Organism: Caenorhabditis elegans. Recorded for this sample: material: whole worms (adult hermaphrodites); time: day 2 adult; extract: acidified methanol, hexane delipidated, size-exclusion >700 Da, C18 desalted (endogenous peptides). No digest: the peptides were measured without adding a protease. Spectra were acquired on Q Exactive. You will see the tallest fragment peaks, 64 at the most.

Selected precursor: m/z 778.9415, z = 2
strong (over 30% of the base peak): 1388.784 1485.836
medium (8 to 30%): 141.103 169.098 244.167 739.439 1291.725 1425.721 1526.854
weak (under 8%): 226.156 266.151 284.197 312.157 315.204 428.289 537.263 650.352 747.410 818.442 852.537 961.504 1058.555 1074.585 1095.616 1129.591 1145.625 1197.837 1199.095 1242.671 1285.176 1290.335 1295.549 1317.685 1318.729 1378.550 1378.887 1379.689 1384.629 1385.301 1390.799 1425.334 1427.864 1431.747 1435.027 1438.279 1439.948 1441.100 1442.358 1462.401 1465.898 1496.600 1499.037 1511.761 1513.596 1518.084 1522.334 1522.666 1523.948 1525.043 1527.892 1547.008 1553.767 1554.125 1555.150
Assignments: 141.103 is a2, 169.098 is b2, 226.156 is y2-H2O, 244.167 is y2, 266.151 is b3, 312.157 is internal-PVD, 315.204 is y3, 428.289 is y4, 650.352 is internal-PPVNEI, 739.439 is y7, 818.442 is b8, 1095.616 is y10, 1129.591 is b11, 1242.671 is b12, 1291.725 is y12, 1388.784 is y13, 1485.836 is y14
Best hit: APPPVNEIPVDIAPK
P(correct): 99%
Mods: none
Monoisotopic mass: 1555.8610 Da
Error: +4.8 ppm
Backbone bonds with an ion: 8 of 14
Taxon: Caenorhabditis elegans
Observed mass: 1555.868 Da